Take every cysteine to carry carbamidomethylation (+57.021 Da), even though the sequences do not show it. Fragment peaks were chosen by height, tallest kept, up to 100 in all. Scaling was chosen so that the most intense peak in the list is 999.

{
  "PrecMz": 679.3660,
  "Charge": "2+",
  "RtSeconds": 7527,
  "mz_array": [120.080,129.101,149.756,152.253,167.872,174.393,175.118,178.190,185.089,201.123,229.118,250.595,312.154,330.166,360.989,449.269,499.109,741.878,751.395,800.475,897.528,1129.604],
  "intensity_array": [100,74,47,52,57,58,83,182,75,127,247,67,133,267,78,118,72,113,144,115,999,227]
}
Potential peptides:
#1 VETMPGLGWVLR [fairly high]
Molecular formula: C62H100N16O16S; Calculated monoisotopic mass: 1356.7224 Da; Precursor mass error: -3.6 ppm; Source protein: Protein O-linked-mannose beta-1,2-N-acetylglucosaminyltransferase 1 (POMGNT1, Q8WZA1); Precursor neutral mass: 1356.717 Da
Interpreted peaks: 175.12 is y1; 201.12 is a2; 229.12 is b2; 312.15 is b3-H2O; 330.17 is b3; 449.27 is y8^2; 800.48 is y7; 897.53 is y8; 1129.60 is y10

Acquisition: The sample material stems from Homo sapiens. Conditions of this sample: material: retinal pigment epithelium, organelle-enriched fraction; clinical group: early AMD (Minnesota Grading System stage 2). Protein cleavage by trypsin. Data acquired on Orbitrap Fusion Lumos.